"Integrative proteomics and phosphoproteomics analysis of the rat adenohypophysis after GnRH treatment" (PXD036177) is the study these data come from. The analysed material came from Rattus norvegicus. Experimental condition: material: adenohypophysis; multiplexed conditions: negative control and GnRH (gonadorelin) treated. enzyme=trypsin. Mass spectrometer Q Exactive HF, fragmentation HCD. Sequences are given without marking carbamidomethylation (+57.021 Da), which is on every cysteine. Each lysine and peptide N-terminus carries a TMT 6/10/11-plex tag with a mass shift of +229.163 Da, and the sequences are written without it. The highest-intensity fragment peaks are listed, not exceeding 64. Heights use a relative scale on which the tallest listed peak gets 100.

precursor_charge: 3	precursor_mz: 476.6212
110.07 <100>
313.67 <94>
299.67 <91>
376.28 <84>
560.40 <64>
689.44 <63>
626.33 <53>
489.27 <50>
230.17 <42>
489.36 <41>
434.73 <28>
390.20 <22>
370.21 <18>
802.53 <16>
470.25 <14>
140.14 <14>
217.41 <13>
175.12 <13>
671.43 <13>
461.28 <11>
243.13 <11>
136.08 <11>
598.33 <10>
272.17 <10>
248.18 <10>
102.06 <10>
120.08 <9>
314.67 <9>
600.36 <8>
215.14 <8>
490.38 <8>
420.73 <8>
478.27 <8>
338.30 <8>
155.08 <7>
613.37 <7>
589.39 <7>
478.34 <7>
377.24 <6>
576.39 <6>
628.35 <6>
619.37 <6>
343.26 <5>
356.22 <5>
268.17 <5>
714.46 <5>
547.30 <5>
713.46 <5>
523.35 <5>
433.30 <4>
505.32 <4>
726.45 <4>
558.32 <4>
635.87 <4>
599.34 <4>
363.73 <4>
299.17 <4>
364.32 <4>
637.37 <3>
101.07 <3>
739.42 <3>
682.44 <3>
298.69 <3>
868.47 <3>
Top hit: CVHLEALK (confidence 99%)
Modifications: only the fixed ones
Chemical formula: C58[13C]8H112N14[15N]2O16S
Mass error: +3.2 ppm
Explained intensity: 68%
Cleavages seen: 7 of 7
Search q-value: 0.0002
Assignments: [(376.28, "y1"), (489.36, "y2"), (560.40, "y3"), (689.44, "y4"), (802.53, "y5"), (390.20, "b1"), (489.27, "b2"), (626.33, "b3"), (313.67, "b3(2+)"), (739.42, "b4"), (370.21, "b4(2+)"), (868.47, "b5"), (434.73, "b5(2+)"), (470.25, "b6(2+)"), (671.43, "y4-H2O"), (461.28, "a2"), (598.33, "a3"), (215.14, "int LE-CO"), (243.13, "int LE"), (102.06, "Imm-E"), (110.07, "Imm-H"), (230.17, "cleaved tag")]